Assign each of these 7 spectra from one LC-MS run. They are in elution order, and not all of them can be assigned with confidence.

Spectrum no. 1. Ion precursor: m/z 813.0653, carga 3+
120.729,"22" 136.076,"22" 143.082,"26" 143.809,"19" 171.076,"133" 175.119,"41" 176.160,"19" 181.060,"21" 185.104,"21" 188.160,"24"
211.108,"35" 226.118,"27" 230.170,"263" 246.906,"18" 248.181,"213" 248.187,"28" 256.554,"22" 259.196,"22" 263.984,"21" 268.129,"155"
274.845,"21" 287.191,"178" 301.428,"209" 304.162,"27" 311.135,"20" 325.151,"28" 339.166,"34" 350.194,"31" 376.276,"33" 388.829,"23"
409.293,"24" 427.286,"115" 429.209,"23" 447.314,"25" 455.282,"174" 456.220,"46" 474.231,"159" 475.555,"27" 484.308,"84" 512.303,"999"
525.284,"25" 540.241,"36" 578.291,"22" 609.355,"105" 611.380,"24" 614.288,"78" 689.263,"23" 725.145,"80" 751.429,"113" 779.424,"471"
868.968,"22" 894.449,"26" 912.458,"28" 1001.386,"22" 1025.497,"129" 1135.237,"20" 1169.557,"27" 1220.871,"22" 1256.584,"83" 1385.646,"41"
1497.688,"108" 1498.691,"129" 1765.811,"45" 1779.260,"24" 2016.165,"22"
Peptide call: [+229.1629]-GPAGPP[+15.9949]GPP[+15.9949]GASGSP[+15.9949]GLQGM[+15.9949]P[+15.9949]GER 0.30
Neutral mass: 2436.174 Da
Ions assigned: internal P[+15.9949]G-CO 143.082; internal P[+15.9949]G 171.076; y1 175.119; internal PP[+15.9949] 211.108; internal PAG 226.118; intact tag 230.170; a1 259.196; internal GPP[+15.9949] 268.129; b1 287.191; y2 304.162; y5++ 311.135; internal GPP[+15.9949]G 325.151; internal AGPP[+15.9949] 339.166; a3 427.286; b3 455.282; y4-H2O 456.220; y4 474.231; a4 484.308; b4 512.303; b5 609.355; y6-CH4SO 614.288; a7 751.429; b7 779.424; y9-CH4SO 912.458; y10-CH4SO 1025.497; y12-CH4SO 1169.557; y13-CH4SO 1256.584; y16-CH4SO 1497.688; y16-CH4SO 13C 1498.691

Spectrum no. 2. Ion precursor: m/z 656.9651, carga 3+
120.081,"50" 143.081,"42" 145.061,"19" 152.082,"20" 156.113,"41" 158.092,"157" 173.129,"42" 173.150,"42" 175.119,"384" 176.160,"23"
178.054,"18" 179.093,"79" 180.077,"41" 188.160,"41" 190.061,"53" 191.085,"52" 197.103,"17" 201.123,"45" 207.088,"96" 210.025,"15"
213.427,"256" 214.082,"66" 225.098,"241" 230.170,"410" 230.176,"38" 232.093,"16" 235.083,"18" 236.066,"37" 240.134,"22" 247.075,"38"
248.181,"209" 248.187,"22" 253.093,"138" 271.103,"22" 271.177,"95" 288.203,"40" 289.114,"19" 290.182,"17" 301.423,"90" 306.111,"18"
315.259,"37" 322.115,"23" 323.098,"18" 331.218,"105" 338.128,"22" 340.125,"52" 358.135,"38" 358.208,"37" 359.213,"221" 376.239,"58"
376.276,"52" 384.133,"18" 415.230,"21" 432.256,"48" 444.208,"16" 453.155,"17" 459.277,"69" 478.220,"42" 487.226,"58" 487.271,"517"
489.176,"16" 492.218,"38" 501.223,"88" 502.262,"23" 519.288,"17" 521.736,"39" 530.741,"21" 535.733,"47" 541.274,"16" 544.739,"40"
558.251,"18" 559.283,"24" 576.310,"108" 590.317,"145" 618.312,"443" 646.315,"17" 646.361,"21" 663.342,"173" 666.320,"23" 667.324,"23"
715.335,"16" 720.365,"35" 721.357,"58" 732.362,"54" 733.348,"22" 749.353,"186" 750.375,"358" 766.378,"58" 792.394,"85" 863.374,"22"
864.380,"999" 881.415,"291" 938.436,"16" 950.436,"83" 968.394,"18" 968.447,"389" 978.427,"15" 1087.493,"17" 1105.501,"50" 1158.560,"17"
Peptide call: [+229.1629]-EQMMN[+0.9840]HSMSSGSGSLR 0.99
Calculated monoisotopic mass: 1967.8702 Da | Mass error: +1.6 ppm | Bond coverage: 14 of 15 | Source protein: Disks large homolog 2 (Dlg2, Q91XM9) | Neutral mass: 1967.873 Da
Ions assigned: internal SG 145.061; y1-NH3 158.092; internal SL-CO 173.129; y1 175.119; internal HS-CO 197.103; internal SL 201.123; internal HS-H2O 207.088; internal SSG-H2O 214.082; internal HS 225.098; intact tag 230.170; internal SSG 232.093; internal MN[+0.9840] 247.075; internal N[+0.9840]H 253.093; y2-NH3 271.177; y2 288.203; internal SGSG 289.114; internal SMS 306.111; internal N[+0.9840]HS-H2O 322.115; a1 331.218; internal N[+0.9840]HS 340.125; y3-NH3 358.208; b1 359.213; internal MN[+0.9840]H 384.133; y4-NH3 415.230; y4 432.256; a2 459.277; b2 487.271; b6-H2O++ 492.218; b6++ 501.223; y5-NH3 502.262; y5 519.288; b7-H2O++ 535.733; b7++ 544.739; y6-NH3 559.283; y6 576.310; a3 590.317; b3 618.312; y7-NH3 646.315; y7 663.342; a4 721.357; y8-H2O 732.362; y8-NH3 733.348; b4 749.353; y8 750.375; b5 864.380; y9 881.415; y10-H2O 950.436; y10 968.447; y11-H2O 1087.493; y11 1105.501

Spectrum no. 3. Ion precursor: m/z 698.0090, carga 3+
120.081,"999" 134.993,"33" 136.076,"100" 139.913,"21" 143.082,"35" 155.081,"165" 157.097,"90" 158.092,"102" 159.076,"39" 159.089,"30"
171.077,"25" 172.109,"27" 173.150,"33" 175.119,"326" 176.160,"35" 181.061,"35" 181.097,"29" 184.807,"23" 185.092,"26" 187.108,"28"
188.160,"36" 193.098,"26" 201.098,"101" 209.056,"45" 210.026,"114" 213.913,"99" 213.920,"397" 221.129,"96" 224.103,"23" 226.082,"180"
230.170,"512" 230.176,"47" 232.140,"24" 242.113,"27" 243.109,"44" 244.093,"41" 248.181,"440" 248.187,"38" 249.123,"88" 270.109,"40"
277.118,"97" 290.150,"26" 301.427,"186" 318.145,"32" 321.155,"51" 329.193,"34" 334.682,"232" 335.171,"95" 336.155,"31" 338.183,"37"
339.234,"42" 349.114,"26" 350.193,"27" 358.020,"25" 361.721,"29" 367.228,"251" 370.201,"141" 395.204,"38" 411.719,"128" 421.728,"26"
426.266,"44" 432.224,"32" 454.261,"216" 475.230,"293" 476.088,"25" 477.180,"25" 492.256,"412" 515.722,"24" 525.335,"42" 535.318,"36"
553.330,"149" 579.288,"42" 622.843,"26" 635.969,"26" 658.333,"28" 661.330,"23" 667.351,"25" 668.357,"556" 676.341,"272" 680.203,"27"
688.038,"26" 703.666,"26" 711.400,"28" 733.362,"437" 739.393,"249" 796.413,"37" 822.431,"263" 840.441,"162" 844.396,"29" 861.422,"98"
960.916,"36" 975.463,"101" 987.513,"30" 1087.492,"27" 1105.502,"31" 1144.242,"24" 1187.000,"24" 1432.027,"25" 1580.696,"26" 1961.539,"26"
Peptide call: [+229.1629]-HSVDATFENQGPSPGYR at M+1 0.99
Calculated monoisotopic mass: 2090.0020 Da | Bond coverage: 16 of 16 | Source protein: Voltage-dependent P/Q-type calcium channel subunit alpha-1A (Cacna1a, P97445) | Neutral mass: 2091.005 Da (M+1 peak)
Ions assigned: imm. F 120.081; imm. Y 136.076; internal GP 155.081; internal PS-CO 157.097; y1-NH3 158.092; y1 175.119; internal PS 185.092; internal SV 187.108; internal TF-CO 221.129; internal GPS-H2O 224.103; internal EN-H2O 226.082; intact tag 230.170; internal GPS 242.113; internal NQ 243.109; internal EN 244.093; internal TF 249.123; internal FE 277.118; y5++ 290.150; internal PGY 318.145; y2-NH3 321.155; b4++ 334.682; y2 338.183; a1 339.234; b1 367.228; b5++ 370.201; y3 395.204; b6-H2O++ 411.719; a2 426.266; b2 454.261; y4-NH3 475.230; y4 492.256; a3 525.335; b3-H2O 535.318; b3 553.330; y5 579.288; y6-H2O 658.333; b4 668.357; y6 676.341; a5 711.400; y7 733.362; b5 739.393; b6-H2O 822.431; b6 840.441; y8-NH3 844.396; y8 861.422; y9 975.463; b7 987.513

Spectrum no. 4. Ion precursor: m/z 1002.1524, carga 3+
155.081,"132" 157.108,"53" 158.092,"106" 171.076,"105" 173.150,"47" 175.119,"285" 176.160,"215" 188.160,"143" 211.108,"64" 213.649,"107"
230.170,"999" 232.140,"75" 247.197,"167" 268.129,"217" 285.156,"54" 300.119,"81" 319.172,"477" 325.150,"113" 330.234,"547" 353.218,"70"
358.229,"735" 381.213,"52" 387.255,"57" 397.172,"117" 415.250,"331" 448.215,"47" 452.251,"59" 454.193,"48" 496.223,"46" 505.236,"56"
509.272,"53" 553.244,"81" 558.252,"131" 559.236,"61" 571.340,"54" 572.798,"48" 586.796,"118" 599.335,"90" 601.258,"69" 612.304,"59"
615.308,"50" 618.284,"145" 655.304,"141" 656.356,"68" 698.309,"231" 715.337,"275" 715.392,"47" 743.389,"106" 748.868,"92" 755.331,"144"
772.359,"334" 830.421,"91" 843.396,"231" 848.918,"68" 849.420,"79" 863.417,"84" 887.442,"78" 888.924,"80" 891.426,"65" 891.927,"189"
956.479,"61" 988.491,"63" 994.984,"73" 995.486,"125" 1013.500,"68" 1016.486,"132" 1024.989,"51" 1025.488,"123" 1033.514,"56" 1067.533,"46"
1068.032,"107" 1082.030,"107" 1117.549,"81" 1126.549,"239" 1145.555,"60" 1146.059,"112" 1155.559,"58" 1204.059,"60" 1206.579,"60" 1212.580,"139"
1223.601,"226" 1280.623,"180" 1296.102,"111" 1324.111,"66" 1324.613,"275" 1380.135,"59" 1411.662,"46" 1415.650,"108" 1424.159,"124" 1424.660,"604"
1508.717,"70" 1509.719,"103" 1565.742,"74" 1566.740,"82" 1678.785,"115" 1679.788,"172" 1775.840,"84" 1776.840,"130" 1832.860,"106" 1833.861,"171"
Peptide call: [+229.1629]-QGPSGSSGERGPP[+15.9949]GPMGPP[+15.9949]GLAGPP[+15.9949]GESGR 0.75
Neutral mass: 3003.435 Da
Ions assigned: internal GP 155.081; y1-H2O 157.108; y1-NH3 158.092; internal P[+15.9949]G 171.076; y1 175.119; internal PP[+15.9949] 211.108; intact tag 230.170; y2 232.140; internal GPP[+15.9949] 268.129; internal P[+15.9949]GE 300.119; y3 319.172; internal GPP[+15.9949]G 325.150; a1 330.234; b1 358.229; internal PP[+15.9949]GL 381.213; a2 387.255; internal PP[+15.9949]GE 397.172; b2 415.250; y4 448.215; internal PP[+15.9949]GLA 452.251; internal PP[+15.9949]GPM 496.223; y5 505.236; internal PP[+15.9949]GLAG 509.272; internal PP[+15.9949]GPMG 553.244; a4 571.340; b10++ 586.796; b4 599.335; y6-NH3 601.258; y13++ 612.304; b11++ 615.308; y6 618.284; b5 656.356; y7-NH3 698.309; y7 715.337; a6 715.392; b6 743.389; b14++ 748.868; y8-NH3 755.331; y8 772.359; b7 830.421; y9 843.396; b8 887.442; b17++ 891.426; y10 956.479; a9 988.491; y21++ 994.984; y11-H2O 995.486; y11 1013.500; b9 1016.486; b20++ 1024.989; b20++ 13C 1025.488; y12 1126.549; b23++ 1145.555; b23++ 13C 1146.059; b10-NH3 1155.559; y13-NH3 1206.579; b11-NH3 1212.580; y13 1223.601; y14 1280.623; y29++ 1324.111; y15 1411.662; y16 1508.717; y16 13C 1509.719; y17 1565.742; y17 13C 1566.740; y18 1678.785; y18 13C 1679.788; y19 1775.840; y19 13C 1776.840; y20 1832.860; y20 13C 1833.861

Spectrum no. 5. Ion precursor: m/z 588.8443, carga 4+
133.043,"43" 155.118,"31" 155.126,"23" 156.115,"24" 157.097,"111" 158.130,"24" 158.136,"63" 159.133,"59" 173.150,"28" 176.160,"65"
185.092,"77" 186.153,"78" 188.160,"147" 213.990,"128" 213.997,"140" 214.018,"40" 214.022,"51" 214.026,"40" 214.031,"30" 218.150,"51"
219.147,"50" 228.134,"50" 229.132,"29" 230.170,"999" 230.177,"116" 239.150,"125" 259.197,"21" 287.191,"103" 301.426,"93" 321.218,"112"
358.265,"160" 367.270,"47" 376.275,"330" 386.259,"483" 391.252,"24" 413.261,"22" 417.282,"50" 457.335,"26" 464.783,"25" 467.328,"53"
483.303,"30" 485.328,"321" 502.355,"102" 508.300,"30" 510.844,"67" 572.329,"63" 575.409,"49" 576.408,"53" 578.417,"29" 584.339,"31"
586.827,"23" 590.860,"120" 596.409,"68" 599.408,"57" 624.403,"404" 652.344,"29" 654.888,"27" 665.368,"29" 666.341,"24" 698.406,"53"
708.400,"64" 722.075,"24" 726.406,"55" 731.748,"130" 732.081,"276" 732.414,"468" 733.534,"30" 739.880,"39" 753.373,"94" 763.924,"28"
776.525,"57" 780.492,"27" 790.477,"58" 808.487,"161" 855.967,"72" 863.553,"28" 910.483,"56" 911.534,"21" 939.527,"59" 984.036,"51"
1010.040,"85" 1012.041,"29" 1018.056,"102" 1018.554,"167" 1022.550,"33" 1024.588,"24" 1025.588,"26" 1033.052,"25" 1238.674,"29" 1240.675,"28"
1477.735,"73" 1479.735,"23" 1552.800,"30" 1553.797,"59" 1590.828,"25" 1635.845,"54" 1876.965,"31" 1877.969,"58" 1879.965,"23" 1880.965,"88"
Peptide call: [+229.1629]-GVVRPSMSQC[+57.0215]SSLK[+229.1629]K[+229.1629] at M+1 0.99
Calculated monoisotopic mass: 2350.3433 Da | Bond coverage: 13 of 14 | Source protein: IQ motif and SEC7 domain-containing protein 1 (Iqsec1, Q8R0S2) | Neutral mass: 2351.348 Da (M+1 peak)
Ions assigned: imm. C(cam) 133.043; intact tag 230.170; a1 259.197; b1 287.191; b4++ 321.218; a2 358.265; y2++ 367.270; y1 376.275; b2 386.259; b6++ 413.261; a3 457.335; y4++ 467.328; b3 485.328; y5++ 510.844; prec-NH3++++ 584.339; y6++ 590.860; b4-NH3 624.403; y7++ 654.888; b10++ 666.341; y8++ 698.406; y2 733.534; b12++ 753.373; y9++ 763.924; b6-NH3 808.487; y11++ 855.967; b7-NH3 939.527

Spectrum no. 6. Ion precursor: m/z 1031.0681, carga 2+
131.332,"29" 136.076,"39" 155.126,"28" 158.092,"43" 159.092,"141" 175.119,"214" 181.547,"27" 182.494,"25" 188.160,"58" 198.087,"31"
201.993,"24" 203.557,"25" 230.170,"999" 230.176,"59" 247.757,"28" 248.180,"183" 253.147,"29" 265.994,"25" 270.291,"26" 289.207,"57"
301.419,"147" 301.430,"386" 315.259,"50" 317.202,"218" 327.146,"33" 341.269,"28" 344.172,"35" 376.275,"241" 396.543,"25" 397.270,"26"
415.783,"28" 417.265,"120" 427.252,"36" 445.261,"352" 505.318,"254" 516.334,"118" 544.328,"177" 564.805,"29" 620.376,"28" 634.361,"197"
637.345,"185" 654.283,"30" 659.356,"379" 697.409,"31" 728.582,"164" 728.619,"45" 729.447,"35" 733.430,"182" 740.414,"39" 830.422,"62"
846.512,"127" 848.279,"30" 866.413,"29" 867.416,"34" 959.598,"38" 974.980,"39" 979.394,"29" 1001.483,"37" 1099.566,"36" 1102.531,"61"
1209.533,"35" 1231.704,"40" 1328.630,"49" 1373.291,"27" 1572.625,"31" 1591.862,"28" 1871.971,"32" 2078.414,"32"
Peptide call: [+229.1629]-SQVN[+0.9840]GNNGTLIVEEK[+229.1629] 0.99
Calculated monoisotopic mass: 2060.1155 Da | Mass error: +3.0 ppm | Bond coverage: 12 of 14 | Source protein: Constitutive coactivator of PPAR-gamma-like protein 2 (Fam120c, Q8C3F2) | Neutral mass: 2060.122 Da
Ions assigned: intact tag 230.170; a1 289.207; b1 317.202; y1 376.275; a2 417.265; b2-H2O 427.252; b2 445.261; y2 505.318; a3 516.334; b3 544.328; y3 634.361; b4 659.356; y4 733.430; b6 830.422; y5 846.512; y6 959.598; b8 1001.483; b9 1102.531; y9 1231.704

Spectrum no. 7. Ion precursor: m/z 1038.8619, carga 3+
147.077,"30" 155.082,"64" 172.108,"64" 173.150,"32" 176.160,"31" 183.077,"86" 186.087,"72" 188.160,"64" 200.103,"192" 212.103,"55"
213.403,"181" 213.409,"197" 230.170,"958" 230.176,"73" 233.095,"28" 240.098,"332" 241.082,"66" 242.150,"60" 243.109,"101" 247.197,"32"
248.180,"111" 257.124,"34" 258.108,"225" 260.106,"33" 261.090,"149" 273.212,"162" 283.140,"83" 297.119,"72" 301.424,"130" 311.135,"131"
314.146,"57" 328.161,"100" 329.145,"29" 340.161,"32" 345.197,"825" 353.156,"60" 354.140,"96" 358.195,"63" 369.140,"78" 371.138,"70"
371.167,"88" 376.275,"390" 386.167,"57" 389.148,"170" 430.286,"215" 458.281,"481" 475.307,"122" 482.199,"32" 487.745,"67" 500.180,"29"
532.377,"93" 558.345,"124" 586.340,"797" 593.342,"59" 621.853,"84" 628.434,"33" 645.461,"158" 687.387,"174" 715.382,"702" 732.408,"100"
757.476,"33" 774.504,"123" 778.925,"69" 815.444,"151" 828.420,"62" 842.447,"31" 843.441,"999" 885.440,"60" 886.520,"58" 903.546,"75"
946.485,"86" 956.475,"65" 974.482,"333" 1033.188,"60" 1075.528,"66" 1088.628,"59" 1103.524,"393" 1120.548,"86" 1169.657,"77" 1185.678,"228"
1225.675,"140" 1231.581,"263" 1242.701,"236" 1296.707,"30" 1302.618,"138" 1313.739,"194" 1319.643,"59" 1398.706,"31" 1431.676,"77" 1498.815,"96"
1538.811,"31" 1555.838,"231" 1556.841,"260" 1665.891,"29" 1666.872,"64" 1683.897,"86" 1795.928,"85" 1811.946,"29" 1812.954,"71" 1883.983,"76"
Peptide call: [+229.1629]-DLQEQMEQAQQGGQAGPGQEELRK[+229.1629] at M+1 0.70; alternatively [+229.1629]-DLQEQMEQAQ[+0.9840]QGGQAGPGQEELRK[+229.1629] 0.15
Source protein: Nesprin-1 (Syne1, Q6ZWR6) | Neutral mass: 3113.564 Da (M+1 peak)
Ions assigned for the leading candidate: internal GP 155.082; internal QA-CO 172.108; internal QG 186.087; internal QA 200.103; internal GPG 212.103; intact tag 230.170; internal ME-CO 233.095; internal QE-H2O 240.098; internal LQ 242.150; internal QGG 243.109; internal QQ 257.124; internal QE 258.108; internal QM 260.106; internal ME 261.090; internal PGQ 283.140; internal EQA-H2O 311.135; internal QQG 314.146; internal QAQ 328.161; internal EQA 329.145; internal GPGQ 340.161; b1 345.197; internal EQM-H2O 371.138; internal QQGG 371.167; y1 376.275; internal QEQ 386.167; internal EQM 389.148; a2 430.286; b2 458.281; y2 532.377; a3 558.345; b3 586.340; y8++ 593.342; y9++ 621.853; y3-NH3 628.434; y3 645.461; a4 687.387; b4 715.382; y4-NH3 757.476; y4 774.504; a5 815.444; y14++ 842.447; b5 843.441; y5-NH3 886.520; y5 903.546; a6 946.485; b6-H2O 956.475; b6 974.482; a7 1075.528; y7 1088.628; b7 1103.524; y8 1185.678; y9-NH3 1225.675; b8 1231.581; y9 1242.701; y10-NH3 1296.707; b9 1302.618; y10 1313.739; y22-H2O++ 1319.643; y12 1498.815; y13-NH3 1538.811; y13 1555.838; y13 13C 1556.841; y14-H2O 1665.891; y14-NH3 1666.872; y14 1683.897; y15 1811.946; y15 13C 1812.954

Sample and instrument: Organism of origin: Mus musculus. The proteins underwent trypsin digestion. Measured on Q Exactive HF (HCD).